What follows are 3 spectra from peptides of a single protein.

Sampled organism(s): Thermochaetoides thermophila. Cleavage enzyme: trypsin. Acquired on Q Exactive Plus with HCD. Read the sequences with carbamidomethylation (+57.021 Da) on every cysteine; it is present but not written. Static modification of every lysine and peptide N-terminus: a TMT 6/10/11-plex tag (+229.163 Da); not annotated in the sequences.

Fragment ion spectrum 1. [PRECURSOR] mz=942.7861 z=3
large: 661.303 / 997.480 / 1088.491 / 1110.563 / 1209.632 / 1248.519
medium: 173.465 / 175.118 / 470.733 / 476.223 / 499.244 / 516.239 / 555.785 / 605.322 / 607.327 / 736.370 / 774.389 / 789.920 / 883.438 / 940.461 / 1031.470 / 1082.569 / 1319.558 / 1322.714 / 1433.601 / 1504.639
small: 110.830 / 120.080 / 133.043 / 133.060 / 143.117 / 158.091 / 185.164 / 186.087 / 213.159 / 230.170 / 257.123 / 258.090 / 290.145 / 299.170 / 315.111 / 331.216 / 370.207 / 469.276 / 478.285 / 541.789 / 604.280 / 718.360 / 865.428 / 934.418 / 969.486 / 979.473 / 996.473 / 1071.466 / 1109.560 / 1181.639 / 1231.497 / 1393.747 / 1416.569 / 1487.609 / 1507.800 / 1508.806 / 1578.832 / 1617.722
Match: TFEEFGGIVLANACGPCIGQWDR, very high
Peaks accounted for:
imm. F	120.080
imm. C(cam)	133.043
y(1)-NH3	158.091
y(1)	175.118
internal IV-CO	185.164
internal AN	186.087
internal IV	213.159
intact tag	230.170
internal ANA	257.123
internal PC	258.090
y(2)	290.145
internal LAN	299.170
internal CGP	315.111
b(1)	331.216
internal LANA	370.207
y(3)	476.223
b(2)	478.285
y(8) 2+	516.239
y(4)	604.280
b(3)	607.327
y(5)	661.303
b(4)-H2O	718.360
b(4)	736.370
y(6)	774.389
b(5)-H2O	865.428
b(5)	883.438
y(7)	934.418
b(6)	940.461
a(7)	969.486
b(7)-H2O	979.473
b(7)	997.480
y(8)	1031.470
y(9)-NH3	1071.466
a(8)	1082.569
y(9)	1088.491
b(8)	1110.563
a(9)	1181.639
b(9)	1209.632
y(10)-NH3	1231.497
y(10)	1248.519
y(11)	1319.558
b(10)	1322.714
b(11)	1393.747
y(12)-NH3	1416.569
y(12)	1433.601
y(13)-NH3	1487.609
y(13)	1504.639
b(12)	1507.800
b(12) iso1	1508.806
b(13)	1578.832
y(14)	1617.722

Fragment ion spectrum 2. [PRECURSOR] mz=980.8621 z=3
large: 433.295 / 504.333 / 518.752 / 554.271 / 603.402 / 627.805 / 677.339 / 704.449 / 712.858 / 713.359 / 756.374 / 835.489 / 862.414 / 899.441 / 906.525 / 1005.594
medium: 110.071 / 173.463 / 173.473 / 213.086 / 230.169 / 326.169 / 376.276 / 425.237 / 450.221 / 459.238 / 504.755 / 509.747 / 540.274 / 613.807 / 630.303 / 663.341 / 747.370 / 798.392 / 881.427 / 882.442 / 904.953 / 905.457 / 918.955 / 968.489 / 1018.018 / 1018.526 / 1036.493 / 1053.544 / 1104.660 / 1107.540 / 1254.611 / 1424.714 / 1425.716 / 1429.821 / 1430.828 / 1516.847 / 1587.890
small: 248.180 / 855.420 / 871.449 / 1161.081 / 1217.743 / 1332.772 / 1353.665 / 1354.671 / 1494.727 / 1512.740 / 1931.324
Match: NDGNPATHAFVASPDIVVAMTVAGK, very high
Peaks accounted for:
imm. H	110.071
internal PD	213.086
intact tag	230.169
internal PDI	326.169
y(1)	376.276
internal PDIV	425.237
y(2)	433.295
b(2)	459.238
y(3)	504.333
b(8)-H2O 2+	509.747
b(8) 2+	518.752
b(9) 2+	554.271
y(4)	603.402
b(10) 2+	627.805
b(4)	630.303
b(11) 2+	677.339
y(5)	704.449
b(12) 2+	712.858
b(12) 2+ iso1	713.359
b(13)-H2O 2+	747.370
b(13) 2+	756.374
b(6)	798.392
y(6)	835.489
b(15) 2+	862.414
a(7)	871.449
b(7)-H2O	881.427
b(7)	899.441
y(7)	906.525
b(16) 2+	918.955
b(17) 2+	968.489
y(8)	1005.594
b(18) 2+	1018.018
b(18) 2+ iso1	1018.526
b(8)	1036.493
b(19) 2+	1053.544
y(9)	1104.660
b(9)	1107.540
b(21)-NH3 2+	1161.081
y(10)	1217.743
b(10)	1254.611
y(11)	1332.772
b(11)	1353.665
b(11) iso1	1354.671
b(12)	1424.714
b(12) iso1	1425.716
y(12)	1429.821
y(12) iso1	1430.828
y(13)	1516.847
y(14)	1587.890

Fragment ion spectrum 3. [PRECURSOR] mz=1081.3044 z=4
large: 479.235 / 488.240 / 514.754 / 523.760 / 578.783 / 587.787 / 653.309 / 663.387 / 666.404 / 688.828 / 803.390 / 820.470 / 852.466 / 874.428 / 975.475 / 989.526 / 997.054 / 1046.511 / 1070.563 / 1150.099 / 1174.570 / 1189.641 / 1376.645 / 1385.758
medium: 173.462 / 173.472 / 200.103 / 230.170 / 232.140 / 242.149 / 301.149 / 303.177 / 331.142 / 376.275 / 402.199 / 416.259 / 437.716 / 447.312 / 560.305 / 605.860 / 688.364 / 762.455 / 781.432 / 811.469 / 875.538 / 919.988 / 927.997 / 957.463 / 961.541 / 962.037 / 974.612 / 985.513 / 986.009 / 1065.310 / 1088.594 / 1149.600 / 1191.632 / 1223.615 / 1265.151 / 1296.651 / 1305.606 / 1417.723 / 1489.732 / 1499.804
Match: VACQDATAQMAILQFM(ox)SAGLDQVQNPVTVHADHLIAGR, high
Peaks accounted for:
internal AQ	200.103
intact tag	230.170
y(2)	232.140
internal LQ	242.149
internal TAQ	301.149
y(3)	303.177
internal AQM	331.142
y(4)	416.259
b(3)	560.305
y(6)	666.404
b(4)	688.364
y(7)	781.432
b(5)	803.390
y(8)	852.466
b(6)	874.428
y(17) 2+	927.997
b(7)-H2O	957.463
b(7)	975.475
y(18) 2+	985.513
y(18) 2+ iso1	986.009
y(9)	989.526
b(8)	1046.511
y(20) 2+	1070.563
y(10)	1088.594
y(22) 2+	1149.600
y(22) 2+ iso1	1150.099
b(9)	1174.570
y(11)	1189.641
y(24) 2+	1296.651
b(10)	1305.606
b(11)	1376.645
y(13)	1385.758
b(12)	1489.732
y(14)	1499.804

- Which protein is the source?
  Aconitate hydratase, mitochondrial (CTHT_0048840, G0SB45, Chaetomium thermophilum).

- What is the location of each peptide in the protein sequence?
  VACQDATAQMAILQFMSAGLDQVQNPVTVHADHLIAGR (102-139), TFEEFGGIVLANACGPCIGQWDR (419-441), NDGNPATHAFVASPDIVVAMTVAGK (464-488).

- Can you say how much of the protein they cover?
  Coverage = 86/764 residues = 11%.